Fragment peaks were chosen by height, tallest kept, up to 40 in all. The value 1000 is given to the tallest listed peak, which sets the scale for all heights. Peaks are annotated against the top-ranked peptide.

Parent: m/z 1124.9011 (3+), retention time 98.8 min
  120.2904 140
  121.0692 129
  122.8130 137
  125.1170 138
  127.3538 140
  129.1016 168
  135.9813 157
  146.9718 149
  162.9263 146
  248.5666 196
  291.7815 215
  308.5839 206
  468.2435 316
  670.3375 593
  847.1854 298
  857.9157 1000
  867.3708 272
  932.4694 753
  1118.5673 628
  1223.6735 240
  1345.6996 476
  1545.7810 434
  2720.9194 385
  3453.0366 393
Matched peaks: 468.2435 = y(4), 670.3375 = y(6), 932.4694 = y(8), 1118.5673 = y(10), 1345.6996 = y(12), 1545.7810 = y(14), 857.9157 = b(15)^2+, 129.1016 = y(1)-H2O
Best hit: DKPLNELLDASQFNEIAENLSVYVTTYASK
Match probability: 60%
Next best: another sequence or form - 40%
Precursor neutral mass: 3371.681 Da

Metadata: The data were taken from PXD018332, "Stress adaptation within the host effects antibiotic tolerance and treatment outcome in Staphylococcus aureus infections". This sample is of Staphylococcus aureus origin. The sample: extract: insoluble protein fraction, trypsin digest. Digestion of the proteins employed trypsin. Instrument of acquisition: Q Exactive.